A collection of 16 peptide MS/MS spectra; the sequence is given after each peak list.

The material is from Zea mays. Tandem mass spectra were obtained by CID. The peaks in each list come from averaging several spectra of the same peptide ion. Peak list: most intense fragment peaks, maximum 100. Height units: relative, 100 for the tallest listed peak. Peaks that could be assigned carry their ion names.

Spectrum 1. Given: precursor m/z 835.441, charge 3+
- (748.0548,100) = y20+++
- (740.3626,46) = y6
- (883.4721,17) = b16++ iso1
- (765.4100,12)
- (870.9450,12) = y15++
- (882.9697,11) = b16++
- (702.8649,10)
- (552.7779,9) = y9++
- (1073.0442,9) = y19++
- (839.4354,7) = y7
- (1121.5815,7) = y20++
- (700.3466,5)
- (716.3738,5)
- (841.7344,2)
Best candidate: YVPPAHVPTVPELQHVPAAYYR
Reliability: probable, 90%
PTMs: none
Backbone bonds with an ion: 6 of 21

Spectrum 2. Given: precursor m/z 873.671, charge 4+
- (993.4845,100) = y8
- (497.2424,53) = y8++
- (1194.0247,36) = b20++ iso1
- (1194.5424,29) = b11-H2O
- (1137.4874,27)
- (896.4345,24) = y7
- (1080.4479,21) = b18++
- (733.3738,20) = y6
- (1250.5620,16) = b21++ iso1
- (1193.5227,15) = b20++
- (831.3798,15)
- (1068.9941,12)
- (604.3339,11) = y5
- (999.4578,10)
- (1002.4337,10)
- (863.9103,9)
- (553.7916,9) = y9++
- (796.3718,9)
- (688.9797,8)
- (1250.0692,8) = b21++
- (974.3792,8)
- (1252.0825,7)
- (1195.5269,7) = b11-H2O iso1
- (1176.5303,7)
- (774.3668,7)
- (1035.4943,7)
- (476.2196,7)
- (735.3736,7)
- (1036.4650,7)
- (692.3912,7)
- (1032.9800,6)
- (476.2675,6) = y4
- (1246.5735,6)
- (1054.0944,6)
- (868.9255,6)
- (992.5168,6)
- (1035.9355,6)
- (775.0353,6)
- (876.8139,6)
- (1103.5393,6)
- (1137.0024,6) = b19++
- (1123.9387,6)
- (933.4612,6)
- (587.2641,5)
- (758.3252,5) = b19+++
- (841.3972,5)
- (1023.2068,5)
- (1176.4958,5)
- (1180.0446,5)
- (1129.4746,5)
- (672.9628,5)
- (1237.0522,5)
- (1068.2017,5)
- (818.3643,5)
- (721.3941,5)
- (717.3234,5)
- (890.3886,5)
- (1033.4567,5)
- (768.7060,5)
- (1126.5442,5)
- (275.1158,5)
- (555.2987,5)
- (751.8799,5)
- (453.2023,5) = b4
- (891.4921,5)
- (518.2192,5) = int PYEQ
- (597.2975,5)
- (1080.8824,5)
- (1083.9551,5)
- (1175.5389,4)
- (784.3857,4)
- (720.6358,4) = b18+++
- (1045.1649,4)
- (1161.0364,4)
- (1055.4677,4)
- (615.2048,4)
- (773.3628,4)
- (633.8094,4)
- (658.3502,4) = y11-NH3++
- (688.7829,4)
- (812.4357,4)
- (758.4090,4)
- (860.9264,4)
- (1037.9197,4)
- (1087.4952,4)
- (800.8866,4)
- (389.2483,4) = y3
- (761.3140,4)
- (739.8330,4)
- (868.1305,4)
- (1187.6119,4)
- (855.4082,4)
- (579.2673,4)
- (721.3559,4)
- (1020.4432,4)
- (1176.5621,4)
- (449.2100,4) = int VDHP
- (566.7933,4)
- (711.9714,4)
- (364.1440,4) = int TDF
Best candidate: TVDHPIMTTTDFWTSHEC[Carbamidomethyl]LLLPYEQSLTR
Reliability: probable, 90%
PTMs: carbamidomethylation on C18
Backbone bonds with an ion: 10 of 28

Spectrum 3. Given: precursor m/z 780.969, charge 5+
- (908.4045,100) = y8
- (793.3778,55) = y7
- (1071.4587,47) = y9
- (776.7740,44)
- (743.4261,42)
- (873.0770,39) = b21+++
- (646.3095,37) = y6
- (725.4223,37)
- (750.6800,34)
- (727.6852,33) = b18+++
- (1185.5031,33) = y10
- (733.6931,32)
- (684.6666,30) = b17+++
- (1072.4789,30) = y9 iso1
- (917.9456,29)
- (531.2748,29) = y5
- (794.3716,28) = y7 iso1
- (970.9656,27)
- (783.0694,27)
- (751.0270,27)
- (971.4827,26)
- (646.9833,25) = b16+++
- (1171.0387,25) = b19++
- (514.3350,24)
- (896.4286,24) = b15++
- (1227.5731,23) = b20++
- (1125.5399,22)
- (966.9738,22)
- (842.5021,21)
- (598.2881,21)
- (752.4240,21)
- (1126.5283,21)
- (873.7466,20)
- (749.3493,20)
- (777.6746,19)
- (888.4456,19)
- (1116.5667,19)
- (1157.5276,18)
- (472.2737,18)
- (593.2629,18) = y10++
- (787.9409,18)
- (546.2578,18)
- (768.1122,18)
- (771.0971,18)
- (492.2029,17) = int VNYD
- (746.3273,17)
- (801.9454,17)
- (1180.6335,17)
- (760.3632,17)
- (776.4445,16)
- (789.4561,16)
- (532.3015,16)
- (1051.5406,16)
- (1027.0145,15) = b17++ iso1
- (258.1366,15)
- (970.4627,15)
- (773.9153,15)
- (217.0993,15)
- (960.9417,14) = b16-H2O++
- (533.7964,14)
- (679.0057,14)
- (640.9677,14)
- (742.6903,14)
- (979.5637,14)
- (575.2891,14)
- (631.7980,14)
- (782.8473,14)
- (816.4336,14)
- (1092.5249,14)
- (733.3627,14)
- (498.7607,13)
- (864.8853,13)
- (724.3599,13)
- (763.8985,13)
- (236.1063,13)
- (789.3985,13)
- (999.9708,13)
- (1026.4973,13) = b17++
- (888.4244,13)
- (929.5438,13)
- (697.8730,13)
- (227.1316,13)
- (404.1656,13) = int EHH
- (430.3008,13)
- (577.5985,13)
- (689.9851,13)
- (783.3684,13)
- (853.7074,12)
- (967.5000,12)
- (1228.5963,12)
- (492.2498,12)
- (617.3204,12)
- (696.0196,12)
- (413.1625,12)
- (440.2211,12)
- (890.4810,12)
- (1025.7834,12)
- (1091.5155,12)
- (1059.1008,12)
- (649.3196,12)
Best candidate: VIQQEHHSYKDPVTEFLEC[Carbamidomethyl]LYVNYDFDGAQQK
Reliability: probable, 90%
PTMs: carbamidomethylation on C19
Backbone bonds with an ion: 13 of 31

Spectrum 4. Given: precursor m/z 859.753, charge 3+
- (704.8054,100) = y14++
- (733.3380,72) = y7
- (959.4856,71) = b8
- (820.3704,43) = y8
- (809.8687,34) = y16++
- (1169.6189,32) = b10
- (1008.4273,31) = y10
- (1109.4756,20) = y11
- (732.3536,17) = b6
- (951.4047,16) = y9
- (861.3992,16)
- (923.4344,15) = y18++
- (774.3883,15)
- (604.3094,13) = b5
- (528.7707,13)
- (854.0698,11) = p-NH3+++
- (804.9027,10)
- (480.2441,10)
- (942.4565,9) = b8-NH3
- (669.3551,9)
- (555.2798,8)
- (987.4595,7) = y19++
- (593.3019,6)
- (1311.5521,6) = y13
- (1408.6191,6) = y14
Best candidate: YIQAQQQVPIPAMTGMSPSEASSR
Reliability: probable, 90%
PTMs: none
Backbone bonds with an ion: 10 of 23

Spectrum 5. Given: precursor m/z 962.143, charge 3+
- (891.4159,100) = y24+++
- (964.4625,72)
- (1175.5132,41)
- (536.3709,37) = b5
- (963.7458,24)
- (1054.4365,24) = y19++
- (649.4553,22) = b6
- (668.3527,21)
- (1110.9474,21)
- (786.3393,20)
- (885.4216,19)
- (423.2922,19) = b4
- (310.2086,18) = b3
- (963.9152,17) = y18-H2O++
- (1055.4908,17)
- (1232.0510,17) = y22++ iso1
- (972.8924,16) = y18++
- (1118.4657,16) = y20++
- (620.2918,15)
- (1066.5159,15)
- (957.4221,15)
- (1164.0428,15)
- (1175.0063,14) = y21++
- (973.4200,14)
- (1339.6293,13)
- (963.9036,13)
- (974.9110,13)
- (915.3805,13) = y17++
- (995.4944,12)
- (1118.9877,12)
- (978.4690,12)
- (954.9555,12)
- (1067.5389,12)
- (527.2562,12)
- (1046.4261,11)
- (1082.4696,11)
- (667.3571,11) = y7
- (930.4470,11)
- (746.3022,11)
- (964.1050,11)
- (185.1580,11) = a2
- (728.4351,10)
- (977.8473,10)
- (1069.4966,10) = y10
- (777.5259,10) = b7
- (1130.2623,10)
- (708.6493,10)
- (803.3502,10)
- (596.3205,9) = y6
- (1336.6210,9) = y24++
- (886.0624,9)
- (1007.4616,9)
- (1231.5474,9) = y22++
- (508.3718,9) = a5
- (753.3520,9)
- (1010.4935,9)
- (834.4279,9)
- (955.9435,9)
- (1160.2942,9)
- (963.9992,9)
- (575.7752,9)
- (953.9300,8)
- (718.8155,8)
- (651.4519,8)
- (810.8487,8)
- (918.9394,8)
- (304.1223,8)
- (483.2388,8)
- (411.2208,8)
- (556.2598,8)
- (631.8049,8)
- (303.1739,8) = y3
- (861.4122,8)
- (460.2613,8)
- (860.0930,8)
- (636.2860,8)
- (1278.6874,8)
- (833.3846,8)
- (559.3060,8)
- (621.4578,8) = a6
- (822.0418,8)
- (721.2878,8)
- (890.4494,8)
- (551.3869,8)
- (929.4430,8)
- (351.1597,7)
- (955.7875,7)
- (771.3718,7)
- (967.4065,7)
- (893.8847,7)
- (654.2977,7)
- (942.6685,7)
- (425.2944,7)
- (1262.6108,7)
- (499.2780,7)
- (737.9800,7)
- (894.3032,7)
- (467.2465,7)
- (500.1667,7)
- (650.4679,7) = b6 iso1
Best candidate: VLPLLLQYDSTAEENEIC[Carbamidomethyl]EAHGVGAR
Reliability: probable, 90%
PTMs: carbamidomethylation on C18
Backbone bonds with an ion: 12 of 25

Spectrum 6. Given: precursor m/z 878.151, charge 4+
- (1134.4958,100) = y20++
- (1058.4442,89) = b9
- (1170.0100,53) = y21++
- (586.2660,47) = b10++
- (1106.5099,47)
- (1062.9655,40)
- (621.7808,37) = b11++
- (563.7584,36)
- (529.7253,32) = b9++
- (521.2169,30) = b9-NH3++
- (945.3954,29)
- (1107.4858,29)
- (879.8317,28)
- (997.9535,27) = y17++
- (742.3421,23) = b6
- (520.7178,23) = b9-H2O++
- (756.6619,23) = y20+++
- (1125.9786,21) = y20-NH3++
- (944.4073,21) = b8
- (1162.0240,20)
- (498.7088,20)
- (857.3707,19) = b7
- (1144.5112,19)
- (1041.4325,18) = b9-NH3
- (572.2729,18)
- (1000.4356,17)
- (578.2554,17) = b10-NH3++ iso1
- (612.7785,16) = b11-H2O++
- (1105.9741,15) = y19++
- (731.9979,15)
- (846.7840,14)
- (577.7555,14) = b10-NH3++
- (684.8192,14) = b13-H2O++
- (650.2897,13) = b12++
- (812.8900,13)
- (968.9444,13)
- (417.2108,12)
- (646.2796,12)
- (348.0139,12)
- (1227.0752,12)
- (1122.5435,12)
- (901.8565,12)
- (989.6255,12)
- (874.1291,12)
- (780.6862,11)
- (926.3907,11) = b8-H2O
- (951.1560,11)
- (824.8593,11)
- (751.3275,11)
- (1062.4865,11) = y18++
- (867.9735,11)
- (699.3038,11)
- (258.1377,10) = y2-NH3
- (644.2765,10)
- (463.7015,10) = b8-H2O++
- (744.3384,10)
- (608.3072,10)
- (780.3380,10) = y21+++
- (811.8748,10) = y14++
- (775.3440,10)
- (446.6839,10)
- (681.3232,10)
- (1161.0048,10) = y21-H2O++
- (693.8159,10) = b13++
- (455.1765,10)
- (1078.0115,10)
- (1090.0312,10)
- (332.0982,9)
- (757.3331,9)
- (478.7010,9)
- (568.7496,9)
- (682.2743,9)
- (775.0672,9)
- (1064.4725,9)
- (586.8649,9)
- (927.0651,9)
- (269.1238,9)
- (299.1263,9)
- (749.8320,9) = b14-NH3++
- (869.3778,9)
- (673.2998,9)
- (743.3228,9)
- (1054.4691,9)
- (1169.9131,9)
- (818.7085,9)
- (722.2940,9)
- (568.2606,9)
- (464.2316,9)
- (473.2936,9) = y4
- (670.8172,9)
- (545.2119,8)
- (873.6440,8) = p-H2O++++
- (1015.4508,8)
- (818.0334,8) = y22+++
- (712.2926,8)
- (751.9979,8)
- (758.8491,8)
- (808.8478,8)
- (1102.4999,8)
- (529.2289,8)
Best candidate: YVHQDVDSNLAGSEDQEDADTLDKDEFVVQK
Reliability: probable, 90%
PTMs: none
Backbone bonds with an ion: 11 of 30

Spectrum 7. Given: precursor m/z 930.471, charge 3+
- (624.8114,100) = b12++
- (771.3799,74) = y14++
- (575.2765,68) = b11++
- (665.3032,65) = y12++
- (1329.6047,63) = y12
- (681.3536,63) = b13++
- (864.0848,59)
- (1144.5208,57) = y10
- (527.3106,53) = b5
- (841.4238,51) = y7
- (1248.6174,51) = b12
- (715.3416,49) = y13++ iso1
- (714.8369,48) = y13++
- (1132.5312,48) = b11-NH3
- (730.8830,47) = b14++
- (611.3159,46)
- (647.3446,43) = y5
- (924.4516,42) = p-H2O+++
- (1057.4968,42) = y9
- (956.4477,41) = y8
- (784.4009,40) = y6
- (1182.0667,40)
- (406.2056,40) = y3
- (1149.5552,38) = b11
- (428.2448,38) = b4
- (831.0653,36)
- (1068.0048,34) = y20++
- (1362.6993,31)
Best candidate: TVVQVQHNEGGVLVGQSTDGHQLC[Carbamidomethyl]VK
Reliability: confident, 99%
PTMs: carbamidomethylation on C24
Backbone bonds with an ion: 14 of 25

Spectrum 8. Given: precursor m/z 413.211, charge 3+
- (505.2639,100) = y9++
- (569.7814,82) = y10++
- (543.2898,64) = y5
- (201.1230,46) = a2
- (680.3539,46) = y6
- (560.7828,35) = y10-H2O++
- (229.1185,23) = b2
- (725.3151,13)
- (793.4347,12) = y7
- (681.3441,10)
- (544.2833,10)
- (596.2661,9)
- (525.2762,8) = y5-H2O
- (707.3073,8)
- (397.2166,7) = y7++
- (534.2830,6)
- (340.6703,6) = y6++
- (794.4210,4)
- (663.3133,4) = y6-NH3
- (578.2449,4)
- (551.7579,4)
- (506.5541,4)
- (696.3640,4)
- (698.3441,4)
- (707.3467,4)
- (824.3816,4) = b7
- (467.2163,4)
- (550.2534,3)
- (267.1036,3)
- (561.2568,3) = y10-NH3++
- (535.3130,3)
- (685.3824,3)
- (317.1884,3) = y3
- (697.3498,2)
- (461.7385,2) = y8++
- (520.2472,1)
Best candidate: VESELHEPAAR
Reliability: confident, 99%
PTMs: none
Backbone bonds with an ion: 8 of 10

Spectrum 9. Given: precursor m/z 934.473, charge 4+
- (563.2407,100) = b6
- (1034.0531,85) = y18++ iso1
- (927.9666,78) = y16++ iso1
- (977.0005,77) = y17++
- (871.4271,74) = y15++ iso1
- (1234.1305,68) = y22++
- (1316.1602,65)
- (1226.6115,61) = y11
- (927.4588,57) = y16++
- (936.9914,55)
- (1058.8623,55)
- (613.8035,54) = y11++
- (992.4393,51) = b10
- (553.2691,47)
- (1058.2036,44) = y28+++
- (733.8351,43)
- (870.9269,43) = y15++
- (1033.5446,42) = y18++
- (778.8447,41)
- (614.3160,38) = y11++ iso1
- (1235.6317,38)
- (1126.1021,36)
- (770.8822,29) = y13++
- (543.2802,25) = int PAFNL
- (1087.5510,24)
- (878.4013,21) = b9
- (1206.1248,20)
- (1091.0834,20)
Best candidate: VTSGMSPAFNLYGC[Carbamidomethyl]ALIVLAEWKPPVYDNSHGIK
Reliability: probable, 90%
PTMs: carbamidomethylation on C14
Backbone bonds with an ion: 10 of 33

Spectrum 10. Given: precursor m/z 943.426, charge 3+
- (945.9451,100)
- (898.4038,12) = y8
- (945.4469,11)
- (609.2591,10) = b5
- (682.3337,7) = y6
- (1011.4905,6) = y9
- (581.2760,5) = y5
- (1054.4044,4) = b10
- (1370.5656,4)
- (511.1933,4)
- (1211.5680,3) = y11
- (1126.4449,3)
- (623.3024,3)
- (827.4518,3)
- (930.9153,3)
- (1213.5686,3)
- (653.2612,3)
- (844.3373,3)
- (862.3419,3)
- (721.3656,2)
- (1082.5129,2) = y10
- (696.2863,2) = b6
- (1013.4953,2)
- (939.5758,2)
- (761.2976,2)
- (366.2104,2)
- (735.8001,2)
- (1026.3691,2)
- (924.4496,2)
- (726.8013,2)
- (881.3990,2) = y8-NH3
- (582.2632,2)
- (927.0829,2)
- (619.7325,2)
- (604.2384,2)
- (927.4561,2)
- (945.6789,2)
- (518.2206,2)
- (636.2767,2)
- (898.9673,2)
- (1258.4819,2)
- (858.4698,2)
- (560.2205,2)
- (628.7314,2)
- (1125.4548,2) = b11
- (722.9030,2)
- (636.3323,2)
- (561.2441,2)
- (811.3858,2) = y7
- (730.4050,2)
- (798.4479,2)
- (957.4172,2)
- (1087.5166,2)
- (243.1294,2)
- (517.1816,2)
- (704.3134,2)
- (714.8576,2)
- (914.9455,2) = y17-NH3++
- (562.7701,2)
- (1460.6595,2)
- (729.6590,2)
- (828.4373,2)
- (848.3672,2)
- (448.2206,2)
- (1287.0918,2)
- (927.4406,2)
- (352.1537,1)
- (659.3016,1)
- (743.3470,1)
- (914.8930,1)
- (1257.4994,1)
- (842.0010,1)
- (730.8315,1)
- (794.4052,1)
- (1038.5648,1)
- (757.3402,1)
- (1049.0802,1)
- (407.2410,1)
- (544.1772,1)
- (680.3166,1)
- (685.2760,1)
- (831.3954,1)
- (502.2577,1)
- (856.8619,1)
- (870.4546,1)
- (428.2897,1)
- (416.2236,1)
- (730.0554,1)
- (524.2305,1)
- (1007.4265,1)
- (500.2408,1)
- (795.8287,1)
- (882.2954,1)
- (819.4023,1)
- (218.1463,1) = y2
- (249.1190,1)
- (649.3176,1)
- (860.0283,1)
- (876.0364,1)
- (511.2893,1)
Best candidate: VSC[Carbamidomethyl]YVSDDGAAMLTFEALSETSEFAK
Reliability: probable, 90%
PTMs: carbamidomethylation on C3
Backbone bonds with an ion: 12 of 25

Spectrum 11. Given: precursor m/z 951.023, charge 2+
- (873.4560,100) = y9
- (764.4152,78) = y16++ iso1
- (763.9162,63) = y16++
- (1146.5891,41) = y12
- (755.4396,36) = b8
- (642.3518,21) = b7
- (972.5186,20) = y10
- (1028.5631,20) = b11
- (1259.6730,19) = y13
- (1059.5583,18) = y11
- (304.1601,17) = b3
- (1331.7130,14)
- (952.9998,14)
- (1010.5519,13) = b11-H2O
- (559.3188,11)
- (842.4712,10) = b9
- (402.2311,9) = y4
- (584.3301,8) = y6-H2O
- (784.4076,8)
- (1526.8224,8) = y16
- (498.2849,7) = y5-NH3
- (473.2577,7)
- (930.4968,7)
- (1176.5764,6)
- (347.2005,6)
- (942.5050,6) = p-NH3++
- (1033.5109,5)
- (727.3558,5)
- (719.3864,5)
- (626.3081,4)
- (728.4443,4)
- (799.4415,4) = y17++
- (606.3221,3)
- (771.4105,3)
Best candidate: VFGAPVALSSVPSSSISPAK
Reliability: probable, 90%
PTMs: none
Backbone bonds with an ion: 8 of 19

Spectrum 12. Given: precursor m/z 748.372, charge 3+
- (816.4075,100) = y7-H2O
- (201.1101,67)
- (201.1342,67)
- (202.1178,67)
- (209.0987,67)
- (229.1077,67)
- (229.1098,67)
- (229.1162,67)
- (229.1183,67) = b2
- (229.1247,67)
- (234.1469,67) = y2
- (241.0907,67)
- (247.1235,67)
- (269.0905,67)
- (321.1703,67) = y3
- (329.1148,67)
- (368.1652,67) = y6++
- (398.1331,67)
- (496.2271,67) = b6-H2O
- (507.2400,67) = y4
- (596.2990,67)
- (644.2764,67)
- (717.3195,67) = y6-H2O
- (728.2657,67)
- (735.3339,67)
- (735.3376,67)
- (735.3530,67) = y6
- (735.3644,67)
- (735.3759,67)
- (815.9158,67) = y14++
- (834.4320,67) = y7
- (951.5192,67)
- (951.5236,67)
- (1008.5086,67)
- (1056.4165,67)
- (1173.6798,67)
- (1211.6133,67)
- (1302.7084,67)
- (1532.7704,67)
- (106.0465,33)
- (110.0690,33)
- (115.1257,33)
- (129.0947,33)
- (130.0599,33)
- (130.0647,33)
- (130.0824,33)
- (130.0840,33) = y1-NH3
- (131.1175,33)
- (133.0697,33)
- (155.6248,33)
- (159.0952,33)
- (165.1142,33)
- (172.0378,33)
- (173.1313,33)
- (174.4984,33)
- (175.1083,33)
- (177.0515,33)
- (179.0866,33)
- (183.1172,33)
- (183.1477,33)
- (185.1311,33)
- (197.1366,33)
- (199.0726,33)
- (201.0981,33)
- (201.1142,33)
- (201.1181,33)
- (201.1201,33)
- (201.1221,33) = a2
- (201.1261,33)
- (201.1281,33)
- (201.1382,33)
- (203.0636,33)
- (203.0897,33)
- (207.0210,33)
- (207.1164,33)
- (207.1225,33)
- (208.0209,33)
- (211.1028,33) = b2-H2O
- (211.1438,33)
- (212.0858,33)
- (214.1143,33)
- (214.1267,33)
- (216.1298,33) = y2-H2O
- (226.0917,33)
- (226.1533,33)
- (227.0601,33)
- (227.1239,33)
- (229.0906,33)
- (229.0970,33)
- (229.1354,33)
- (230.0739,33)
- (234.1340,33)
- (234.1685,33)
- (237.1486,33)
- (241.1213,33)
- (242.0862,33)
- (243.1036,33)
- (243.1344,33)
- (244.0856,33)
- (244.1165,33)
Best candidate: VENGGGVVDDEPLKVPMWSSK
Reliability: probable, 90%
PTMs: none
Backbone bonds with an ion: 7 of 20

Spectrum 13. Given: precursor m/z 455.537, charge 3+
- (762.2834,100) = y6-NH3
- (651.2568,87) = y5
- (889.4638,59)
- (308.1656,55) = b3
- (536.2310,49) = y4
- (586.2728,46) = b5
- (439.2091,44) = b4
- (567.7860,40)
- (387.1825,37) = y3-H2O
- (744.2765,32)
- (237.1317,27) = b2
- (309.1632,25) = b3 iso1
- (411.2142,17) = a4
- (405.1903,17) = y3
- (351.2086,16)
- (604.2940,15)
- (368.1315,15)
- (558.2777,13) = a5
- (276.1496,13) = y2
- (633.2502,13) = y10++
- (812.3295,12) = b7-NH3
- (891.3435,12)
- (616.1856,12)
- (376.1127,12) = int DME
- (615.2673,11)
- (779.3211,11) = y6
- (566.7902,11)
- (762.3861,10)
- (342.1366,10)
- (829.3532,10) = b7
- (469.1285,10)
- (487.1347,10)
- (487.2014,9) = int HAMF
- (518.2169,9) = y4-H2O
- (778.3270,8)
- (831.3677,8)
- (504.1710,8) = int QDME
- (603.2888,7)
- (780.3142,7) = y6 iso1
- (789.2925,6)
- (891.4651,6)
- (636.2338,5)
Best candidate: VHAMFQDMEEK
Reliability: confident, 99%
PTMs: none
Backbone bonds with an ion: 9 of 10

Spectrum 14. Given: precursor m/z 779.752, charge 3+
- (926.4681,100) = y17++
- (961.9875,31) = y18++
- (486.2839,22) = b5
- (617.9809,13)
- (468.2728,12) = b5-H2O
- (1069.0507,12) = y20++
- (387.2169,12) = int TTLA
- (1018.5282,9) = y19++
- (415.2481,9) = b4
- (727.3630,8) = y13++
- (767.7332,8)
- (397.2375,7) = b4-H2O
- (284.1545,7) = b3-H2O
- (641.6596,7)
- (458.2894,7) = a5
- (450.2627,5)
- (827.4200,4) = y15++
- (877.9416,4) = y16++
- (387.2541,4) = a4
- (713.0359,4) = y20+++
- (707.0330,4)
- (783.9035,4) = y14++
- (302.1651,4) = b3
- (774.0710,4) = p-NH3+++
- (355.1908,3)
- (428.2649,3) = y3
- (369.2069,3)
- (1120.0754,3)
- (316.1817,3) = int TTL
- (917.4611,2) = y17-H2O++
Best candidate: VTTLAPTSLGEEPQATVVDRPR
Reliability: probable, 90%
PTMs: none
Backbone bonds with an ion: 9 of 21

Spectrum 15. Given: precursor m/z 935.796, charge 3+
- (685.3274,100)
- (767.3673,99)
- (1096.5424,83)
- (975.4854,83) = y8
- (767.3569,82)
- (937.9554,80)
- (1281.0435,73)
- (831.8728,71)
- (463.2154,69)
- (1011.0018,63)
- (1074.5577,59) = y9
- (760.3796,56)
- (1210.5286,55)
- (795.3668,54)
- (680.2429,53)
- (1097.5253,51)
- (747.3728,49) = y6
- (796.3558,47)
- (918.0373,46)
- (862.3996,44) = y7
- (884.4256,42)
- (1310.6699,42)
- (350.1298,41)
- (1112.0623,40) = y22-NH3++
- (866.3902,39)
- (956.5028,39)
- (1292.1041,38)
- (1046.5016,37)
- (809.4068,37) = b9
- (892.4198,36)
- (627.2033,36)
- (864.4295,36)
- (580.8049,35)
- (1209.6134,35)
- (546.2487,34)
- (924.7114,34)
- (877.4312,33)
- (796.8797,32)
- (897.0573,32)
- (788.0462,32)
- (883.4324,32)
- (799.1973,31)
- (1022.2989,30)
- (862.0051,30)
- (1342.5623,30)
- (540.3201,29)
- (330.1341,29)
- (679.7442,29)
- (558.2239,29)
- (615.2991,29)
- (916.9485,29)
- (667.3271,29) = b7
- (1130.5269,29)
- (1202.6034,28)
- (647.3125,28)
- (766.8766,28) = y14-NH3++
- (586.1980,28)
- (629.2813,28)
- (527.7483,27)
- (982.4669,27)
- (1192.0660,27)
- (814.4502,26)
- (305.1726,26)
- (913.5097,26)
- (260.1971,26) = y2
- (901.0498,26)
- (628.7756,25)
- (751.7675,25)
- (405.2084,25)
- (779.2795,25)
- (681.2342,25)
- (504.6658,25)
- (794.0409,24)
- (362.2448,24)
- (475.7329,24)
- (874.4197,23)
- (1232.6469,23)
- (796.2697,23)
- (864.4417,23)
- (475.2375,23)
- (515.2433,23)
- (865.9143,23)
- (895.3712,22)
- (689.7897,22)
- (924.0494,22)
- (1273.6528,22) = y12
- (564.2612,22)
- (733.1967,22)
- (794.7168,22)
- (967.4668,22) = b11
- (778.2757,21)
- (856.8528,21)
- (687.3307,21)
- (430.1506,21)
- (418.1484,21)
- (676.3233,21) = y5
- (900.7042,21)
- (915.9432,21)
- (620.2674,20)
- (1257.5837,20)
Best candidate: VPNASPTAASASSDLYGAAVLDAC[Carbamidomethyl]QQIK
Reliability: probable, 90%
PTMs: carbamidomethylation on C24
Backbone bonds with an ion: 10 of 27

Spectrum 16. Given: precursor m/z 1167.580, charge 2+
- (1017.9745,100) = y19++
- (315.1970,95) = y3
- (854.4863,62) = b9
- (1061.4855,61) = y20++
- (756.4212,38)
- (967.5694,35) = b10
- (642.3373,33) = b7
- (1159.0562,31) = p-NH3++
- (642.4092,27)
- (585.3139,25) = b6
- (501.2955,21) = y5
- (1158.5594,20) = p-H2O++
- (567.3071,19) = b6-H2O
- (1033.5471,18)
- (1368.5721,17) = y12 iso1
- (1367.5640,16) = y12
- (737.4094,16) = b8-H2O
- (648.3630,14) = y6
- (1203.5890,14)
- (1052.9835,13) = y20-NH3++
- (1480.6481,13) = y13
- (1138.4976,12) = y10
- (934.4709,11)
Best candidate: VLSPSTGIVLNDEMDDFSVPAK
Reliability: probable, 90%
PTMs: none
Backbone bonds with an ion: 10 of 21